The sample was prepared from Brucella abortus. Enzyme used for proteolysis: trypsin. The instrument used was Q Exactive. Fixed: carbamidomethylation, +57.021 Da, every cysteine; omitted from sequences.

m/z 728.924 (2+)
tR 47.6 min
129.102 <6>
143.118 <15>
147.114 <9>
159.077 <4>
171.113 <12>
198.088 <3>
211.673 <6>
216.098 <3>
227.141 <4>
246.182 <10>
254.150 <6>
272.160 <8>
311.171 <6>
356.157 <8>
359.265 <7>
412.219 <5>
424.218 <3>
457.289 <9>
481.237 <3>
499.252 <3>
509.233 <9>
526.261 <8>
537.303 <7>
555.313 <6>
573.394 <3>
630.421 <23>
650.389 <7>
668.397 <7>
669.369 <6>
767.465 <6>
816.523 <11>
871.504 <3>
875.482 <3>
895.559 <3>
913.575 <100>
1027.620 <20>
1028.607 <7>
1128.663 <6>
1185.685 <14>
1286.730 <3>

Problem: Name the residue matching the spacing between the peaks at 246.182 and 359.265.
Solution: The spacing of 113.083 matches leucine or isoleucine (L/I), whose residue mass is 113.084.

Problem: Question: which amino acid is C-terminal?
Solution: K (lysine).

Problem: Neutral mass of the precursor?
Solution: Applying (m/z − 1.00728) × 2 yields 1455.833 Da.

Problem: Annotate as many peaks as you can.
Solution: y1-H2O = 129.102; a2 = 143.118; y1 = 147.114; internal TG = 159.077; b2 = 171.113; internal TN-H2O = 198.088; internal TN = 216.098; y2 = 246.182; b3-H2O = 254.150; b3 = 272.160; b4-H2O = 311.171; y3 = 359.265; b5-H2O = 412.219; y9(2+) = 457.289; b6-H2O = 526.261; internal PSVGTI = 555.313; y5 = 573.394; y6 = 630.421; y8 = 816.523; y9-H2O = 895.559; y9 = 913.575; y10 = 1027.620; y11 = 1128.663; y12 = 1185.685; y13 = 1286.730

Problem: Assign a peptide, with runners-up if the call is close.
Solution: GLTGTNPSVGTIIVK
Match confidence: 99%
Other contenders: nothing close

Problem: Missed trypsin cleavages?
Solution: None.

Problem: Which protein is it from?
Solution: Riboflavin biosynthesis protein RibD (ribD, Q57DY3), residues 31 to 45.